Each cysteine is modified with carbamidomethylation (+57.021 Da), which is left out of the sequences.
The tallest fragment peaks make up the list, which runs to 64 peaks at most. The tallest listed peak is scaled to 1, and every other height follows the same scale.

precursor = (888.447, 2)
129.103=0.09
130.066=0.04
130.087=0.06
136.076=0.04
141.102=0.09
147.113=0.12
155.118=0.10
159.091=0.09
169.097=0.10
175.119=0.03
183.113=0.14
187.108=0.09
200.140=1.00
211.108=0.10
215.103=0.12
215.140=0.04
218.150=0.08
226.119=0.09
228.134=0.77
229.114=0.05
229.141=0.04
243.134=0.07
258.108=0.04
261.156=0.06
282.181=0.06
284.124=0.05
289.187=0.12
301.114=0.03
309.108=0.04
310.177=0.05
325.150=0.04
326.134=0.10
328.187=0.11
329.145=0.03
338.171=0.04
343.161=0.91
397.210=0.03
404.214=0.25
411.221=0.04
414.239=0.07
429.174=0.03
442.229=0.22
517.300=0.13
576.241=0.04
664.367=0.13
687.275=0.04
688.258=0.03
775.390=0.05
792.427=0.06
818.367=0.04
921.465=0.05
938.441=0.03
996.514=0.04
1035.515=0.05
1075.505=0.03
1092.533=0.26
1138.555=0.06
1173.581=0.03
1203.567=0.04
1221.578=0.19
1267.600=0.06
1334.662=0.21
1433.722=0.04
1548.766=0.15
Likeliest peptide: none found
Measured neutral mass: 1774.879 Da

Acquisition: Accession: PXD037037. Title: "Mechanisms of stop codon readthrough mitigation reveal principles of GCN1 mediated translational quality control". The study covers Caenorhabditis elegans and Homo sapiens. Cleavage enzyme: trypsin. MS instrument: Q Exactive HF | fragmentation: HCD.